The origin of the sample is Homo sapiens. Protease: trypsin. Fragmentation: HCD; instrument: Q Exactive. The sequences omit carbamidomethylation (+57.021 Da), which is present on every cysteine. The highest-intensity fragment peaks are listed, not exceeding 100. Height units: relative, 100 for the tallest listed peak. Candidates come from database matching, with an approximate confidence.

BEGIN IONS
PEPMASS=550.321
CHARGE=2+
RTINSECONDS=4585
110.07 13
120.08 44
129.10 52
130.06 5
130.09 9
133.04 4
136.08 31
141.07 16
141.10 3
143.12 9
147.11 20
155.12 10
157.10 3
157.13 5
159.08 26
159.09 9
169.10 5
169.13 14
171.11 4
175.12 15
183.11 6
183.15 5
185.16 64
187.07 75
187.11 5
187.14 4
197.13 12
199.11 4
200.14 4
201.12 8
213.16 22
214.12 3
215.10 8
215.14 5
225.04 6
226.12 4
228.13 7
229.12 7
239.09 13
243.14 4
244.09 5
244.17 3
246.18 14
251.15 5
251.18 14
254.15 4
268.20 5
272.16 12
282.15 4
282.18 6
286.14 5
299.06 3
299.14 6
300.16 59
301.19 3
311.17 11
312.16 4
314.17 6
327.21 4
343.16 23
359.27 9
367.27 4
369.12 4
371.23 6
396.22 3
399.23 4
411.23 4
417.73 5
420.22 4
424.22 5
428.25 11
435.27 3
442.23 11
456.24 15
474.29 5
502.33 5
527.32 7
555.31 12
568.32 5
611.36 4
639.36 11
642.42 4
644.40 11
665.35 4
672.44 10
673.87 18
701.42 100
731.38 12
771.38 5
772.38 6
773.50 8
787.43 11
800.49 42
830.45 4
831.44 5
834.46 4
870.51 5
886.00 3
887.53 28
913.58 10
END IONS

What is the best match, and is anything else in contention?
GELVGGLDIVK
Reliability: 0.99
Lower-ranked matches: -

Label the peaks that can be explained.
- y1, 147.11
- y2, 246.18
- y3, 359.27
- y4, 474.29
- y6, 644.40
- y7, 701.42
- y8, 800.49
- y9, 913.58
- b2, 187.07
- b3, 300.16
- b4, 399.23
- b5, 456.24
- y1-H2O, 129.10
- y1-NH3, 130.09
- b3-H2O, 282.15
- a2, 159.08
- a3, 272.16
- a4, 371.23
- a5, 428.25
- internal-VGG, 214.12
- internal-GGL, 228.13
- internal-GLD, 286.14
- internal-GGLD, 343.16